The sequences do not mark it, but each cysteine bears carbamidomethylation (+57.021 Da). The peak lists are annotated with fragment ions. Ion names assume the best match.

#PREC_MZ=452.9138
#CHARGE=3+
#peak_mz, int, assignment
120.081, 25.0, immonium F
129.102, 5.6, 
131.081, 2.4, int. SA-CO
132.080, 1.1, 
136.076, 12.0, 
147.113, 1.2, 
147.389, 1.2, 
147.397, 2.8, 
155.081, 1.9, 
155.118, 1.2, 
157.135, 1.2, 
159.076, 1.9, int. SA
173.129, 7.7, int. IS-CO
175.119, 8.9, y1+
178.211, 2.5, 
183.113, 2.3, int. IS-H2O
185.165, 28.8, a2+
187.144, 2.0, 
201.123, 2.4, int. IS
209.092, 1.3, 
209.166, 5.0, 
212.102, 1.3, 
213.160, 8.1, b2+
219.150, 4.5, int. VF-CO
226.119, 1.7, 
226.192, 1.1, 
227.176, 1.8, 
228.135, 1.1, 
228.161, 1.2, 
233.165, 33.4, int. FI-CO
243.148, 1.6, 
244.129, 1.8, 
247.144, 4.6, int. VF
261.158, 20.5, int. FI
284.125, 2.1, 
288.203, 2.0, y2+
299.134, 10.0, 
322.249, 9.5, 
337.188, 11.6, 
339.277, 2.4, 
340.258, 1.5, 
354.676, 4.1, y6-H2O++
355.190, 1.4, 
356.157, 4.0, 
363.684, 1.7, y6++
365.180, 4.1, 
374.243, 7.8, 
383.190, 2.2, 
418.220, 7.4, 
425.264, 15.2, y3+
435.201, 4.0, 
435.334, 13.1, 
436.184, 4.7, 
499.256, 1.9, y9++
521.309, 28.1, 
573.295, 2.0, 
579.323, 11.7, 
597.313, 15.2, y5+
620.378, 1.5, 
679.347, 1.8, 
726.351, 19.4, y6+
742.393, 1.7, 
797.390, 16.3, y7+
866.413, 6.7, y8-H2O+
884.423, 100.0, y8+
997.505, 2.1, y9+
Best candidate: LVFISAEGDHLR
Match confidence: confident, 99%
Mods: none; Molecular formula: C61H97N17O18; Mass error: -0.1 ppm; Intensity explained: 65%; Organism: Trichoplusia ni; Measured neutral mass: 1355.720 Da; Residues the ladder does not order: L1-V2, G8-D9

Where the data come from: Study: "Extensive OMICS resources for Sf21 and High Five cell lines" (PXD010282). The study's record names Spodoptera frugiperda and Trichoplusia ni. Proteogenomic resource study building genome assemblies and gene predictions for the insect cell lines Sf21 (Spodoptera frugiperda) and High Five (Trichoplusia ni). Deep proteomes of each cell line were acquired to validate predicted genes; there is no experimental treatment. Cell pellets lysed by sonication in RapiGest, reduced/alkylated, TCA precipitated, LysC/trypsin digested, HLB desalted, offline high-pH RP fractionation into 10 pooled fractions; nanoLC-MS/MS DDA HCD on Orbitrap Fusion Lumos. Conditions of this sample: strain: High Five; material: cells; extract: tryptic peptides, high pH reversed-phase prefractionated; method: MaxQuant Andromeda peak list, HCD FTMS. Enzymatic digestion was performed using trypsin. Fragments with a clear isotope pattern were recalculated as singly charged ions.